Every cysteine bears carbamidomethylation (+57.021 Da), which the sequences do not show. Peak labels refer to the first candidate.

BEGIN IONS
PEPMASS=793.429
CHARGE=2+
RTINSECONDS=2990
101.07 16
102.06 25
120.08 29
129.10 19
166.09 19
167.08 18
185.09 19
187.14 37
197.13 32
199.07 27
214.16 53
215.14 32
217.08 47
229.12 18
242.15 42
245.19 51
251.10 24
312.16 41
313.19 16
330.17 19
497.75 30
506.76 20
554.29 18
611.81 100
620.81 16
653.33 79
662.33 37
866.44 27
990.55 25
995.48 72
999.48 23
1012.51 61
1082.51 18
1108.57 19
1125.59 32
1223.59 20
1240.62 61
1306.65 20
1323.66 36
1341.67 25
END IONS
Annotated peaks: 245.19 y2 +LI | 242.15 b2 +QL | 313.19 b3 +A | 1012.51 b9 | 506.76 b9^2 | 1125.59 b10 +L | 1240.62 b11 +D | 620.81 b11^2 | 1341.67 b12 +T | 866.44 b8-NH3 | 995.48 b9-NH3 | 497.75 b9-H2O^2 | 1108.57 b10-NH3 | 554.29 b10-H2O^2 | 1223.59 b11-NH3 | 611.81 b11-H2O^2 | 1323.66 b12-H2O | 662.33 b12-H2O^2 | 101.07 a1 | 214.16 a2 | 187.14 internal TL-CO | 197.13 internal TL-H2O | 199.07 internal DT-H2O | 215.14 internal TL | 217.08 internal DT | 229.12 internal LD | 312.16 internal LDT-H2O | 330.17 internal LDT | 102.06 immonium E
Candidate: QLAIRGDEELDTLI (confidence 0.90)
Mods: none; Elemental formula: C68H116N18O25; Monoisotopic mass: 1584.8359 Da; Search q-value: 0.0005; Measured neutral mass: 1584.843 Da; Cleavage: one end was not made by the enzyme; Order taken from the database: Q1-L2, I4-E9

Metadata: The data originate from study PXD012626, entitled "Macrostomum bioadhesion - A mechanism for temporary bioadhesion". This one is from Macrostomum lignano. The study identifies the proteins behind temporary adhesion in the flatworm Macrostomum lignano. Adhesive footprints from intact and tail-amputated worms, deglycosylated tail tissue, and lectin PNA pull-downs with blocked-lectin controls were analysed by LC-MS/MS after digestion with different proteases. The digesting enzyme was Lys-N. Mass spectrometer: Q Exactive. Fragmentation method: HCD.